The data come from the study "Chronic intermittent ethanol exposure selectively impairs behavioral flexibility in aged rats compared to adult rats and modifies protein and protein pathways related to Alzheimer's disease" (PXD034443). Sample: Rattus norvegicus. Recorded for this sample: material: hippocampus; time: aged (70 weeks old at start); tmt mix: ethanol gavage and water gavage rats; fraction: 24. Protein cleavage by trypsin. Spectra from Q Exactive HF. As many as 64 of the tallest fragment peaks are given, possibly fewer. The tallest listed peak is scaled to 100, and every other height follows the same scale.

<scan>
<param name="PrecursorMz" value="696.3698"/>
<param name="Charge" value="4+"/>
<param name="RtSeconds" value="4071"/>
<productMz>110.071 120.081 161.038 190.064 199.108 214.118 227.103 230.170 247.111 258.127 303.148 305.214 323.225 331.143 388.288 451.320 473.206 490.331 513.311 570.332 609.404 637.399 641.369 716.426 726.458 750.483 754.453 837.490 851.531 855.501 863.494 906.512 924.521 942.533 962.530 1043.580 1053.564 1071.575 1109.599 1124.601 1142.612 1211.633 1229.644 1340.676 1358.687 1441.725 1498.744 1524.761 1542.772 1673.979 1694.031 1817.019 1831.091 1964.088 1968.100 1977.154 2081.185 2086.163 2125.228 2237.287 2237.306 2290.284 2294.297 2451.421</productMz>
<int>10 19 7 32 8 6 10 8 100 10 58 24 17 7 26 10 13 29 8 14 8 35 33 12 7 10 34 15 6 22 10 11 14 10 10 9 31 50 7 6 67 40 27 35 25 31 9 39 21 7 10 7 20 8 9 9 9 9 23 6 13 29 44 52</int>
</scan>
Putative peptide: (tmtpro)-AHGALTSEASETTLFGK(tmtpro)PEPM (0.99)
Theoretical neutral mass: 2781.4504 Da
Error: -0.1 ppm
Backbone bonds with an ion: 14 of 20
Source protein: G protein-regulated inducer of neurite outgrowth 1 (Gprin1, A0A8I6AJM0)
Protein's organism: Rattus norvegicus
Labelled peaks: 247.111 [y2] | 473.206 [y4] | 962.530 [y6] | 1109.599 [y7] | 513.311 [b2] | 570.332 [b3] | 641.369 [b4] | 754.453 [b5] | 855.501 [b6] | 942.533 [b7] | 1071.575 [b8] | 1142.612 [b9] | 1229.644 [b10] | 1358.687 [b11] | 837.490 [b6-18] | 924.521 [b7-18] | 1053.564 [b8-18] | 1124.601 [b9-18] | 1211.633 [b10-18] | 1340.676 [b11-18] | 1441.725 [b12-18] | 1542.772 [b13-18] | 726.458 [a5] | 1043.580 [a8] | 199.108 [int PE-28] | 227.103 [int PE] | 490.331 [int GK(tmtpro)] | 637.399 [int FGK(tmtpro)] | 716.426 [int GK(tmtpro)PE] | 750.483 [int LFGK(tmtpro)] | 110.071 [imm H] | 120.081 [imm F] | 305.214 [whole tag]